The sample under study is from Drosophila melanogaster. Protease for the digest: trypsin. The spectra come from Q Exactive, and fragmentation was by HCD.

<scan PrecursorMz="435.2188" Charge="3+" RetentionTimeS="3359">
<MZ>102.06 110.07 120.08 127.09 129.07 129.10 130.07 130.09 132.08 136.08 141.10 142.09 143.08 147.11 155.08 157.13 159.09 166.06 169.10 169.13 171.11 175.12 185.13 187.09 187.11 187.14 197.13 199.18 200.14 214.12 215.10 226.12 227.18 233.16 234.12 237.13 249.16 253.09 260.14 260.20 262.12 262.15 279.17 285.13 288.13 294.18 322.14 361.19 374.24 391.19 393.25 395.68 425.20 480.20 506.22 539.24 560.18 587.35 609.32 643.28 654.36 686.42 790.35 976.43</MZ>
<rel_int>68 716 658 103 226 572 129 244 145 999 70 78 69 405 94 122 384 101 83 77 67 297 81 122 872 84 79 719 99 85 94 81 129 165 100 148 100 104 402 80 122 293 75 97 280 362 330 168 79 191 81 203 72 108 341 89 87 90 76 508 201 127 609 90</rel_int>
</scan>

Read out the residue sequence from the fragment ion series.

Precursor: m/z 435.2188; charge: 3+; neutral mass: 1302.635 Da.

The y series is read from the C-terminus and starts from water plus a proton (19.018):
y1 175.12: +156.10 = R
y2 262.15: +87.03 = S
y3 391.19: +129.04 = E
y4 506.22: +115.03 = D
y5 643.28: +137.06 = H
y6 790.35: +147.07 = F
y7 976.43: +186.08 = W
The gap from the last y ion to the whole peptide (MH+) is 327.21, which corresponds to a gap that this step does not resolve

These singly charged ions give only part of the sequence: {327.21}WFHDESR.

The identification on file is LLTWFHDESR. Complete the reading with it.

Gap 327.21 -> LLT (327.216)
Peptide mass: 1302.636 Da (calculated).

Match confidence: 99%
Marked peaks: 175.12 is y1 | 262.15 is y2 | 391.19 is y3 | 506.22 is y4 | 643.28 is y5 | 322.14 is y5 2+ | 790.35 is y6 | 395.68 is y6 2+ | 976.43 is y7 | 539.24 is y8 2+ | 227.18 is b2 | 480.20 is y7-NH3 2+ | 199.18 is a2 | 253.09 is internal HD | 260.14 is internal TW-CO | 285.13 is internal FH | 288.13 is internal TW | 102.06 is imm. E | 110.07 is imm. H | 120.08 is imm. F | 159.09 is imm. W